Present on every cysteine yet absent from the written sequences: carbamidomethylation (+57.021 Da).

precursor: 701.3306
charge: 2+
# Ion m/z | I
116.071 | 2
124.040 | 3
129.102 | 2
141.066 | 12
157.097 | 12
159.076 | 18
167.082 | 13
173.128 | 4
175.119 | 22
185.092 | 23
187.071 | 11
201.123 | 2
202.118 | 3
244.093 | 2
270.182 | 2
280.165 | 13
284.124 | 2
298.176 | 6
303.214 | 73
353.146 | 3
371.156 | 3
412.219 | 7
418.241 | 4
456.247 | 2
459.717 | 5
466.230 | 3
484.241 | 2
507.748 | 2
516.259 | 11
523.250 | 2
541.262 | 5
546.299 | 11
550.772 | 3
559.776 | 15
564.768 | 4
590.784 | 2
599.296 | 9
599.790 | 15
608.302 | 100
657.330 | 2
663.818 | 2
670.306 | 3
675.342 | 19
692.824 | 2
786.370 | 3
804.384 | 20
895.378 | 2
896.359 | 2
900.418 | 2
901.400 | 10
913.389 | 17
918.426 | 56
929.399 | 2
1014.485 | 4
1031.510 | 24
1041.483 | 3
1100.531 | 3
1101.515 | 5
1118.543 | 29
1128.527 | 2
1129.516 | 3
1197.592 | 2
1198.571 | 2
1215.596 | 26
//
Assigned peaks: y1 +R (175.119), y2 +K (303.214), y3 +D (418.241), y4 +Q (546.299), y5 +E (675.342), y6 +E (804.384), y7 +N (918.426), y7++ (459.717), y8 +L (1031.510), y8++ (516.259), y9 +S (1118.543), y9++ (559.776), y10 +P (1215.596), y10++ (608.302), b2 +GE (187.071), b3 +P (284.124), b4 +S (371.156), b5 +L (484.241), y5-H2O (657.330), y6-H2O (786.370), y7-H2O (900.418), y7-NH3 (901.400), y8-NH3 (1014.485), y8-NH3++ (507.748), y9-H2O (1100.531), y9-NH3 (1101.515), y9-H2O++ (550.772), y10-H2O (1197.592), y10-NH3 (1198.571), y10-H2O++ (599.296), y10-NH3++ (599.790), y11-H2O++ (663.818), b4-H2O (353.146), b5-H2O (466.230), a2 (159.076), a5 (456.247), parent-NH3++ (692.824), internal PS-CO (157.097), internal PS-H2O (167.082), internal SL-CO (173.128), internal PS (185.092), internal SL (201.123), internal NE (244.093), internal PSL-H2O (280.165), internal PSL (298.176), internal PSLN (412.219), internal PSLNE (541.262), internal PSLNEE (670.306)
Peptide: GEPSLNEEQDKR (prob. 99%)
Mods: none
Mass error: -4.7 ppm
Matched intensity: 91%
Backbone bonds with an ion: 10 of 11
Neutral mass: 1400.647 Da
Order not fixed by the main ion series: G1-E2

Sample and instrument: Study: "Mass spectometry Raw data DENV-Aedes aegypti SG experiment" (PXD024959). The study's record names Aedes aegypti and Dengue virus. The study looks for Aedes aegypti salivary gland proteins that bind dengue virus particles. Sucrose-purified DENV2 virions were incubated with or without salivary gland extract, re-purified on a sucrose gradient and analysed by LC-MS/MS in three biological replicates. Candidate binders were then tested by RNAi in cells and mosquitoes. The sample was digested using trypsin.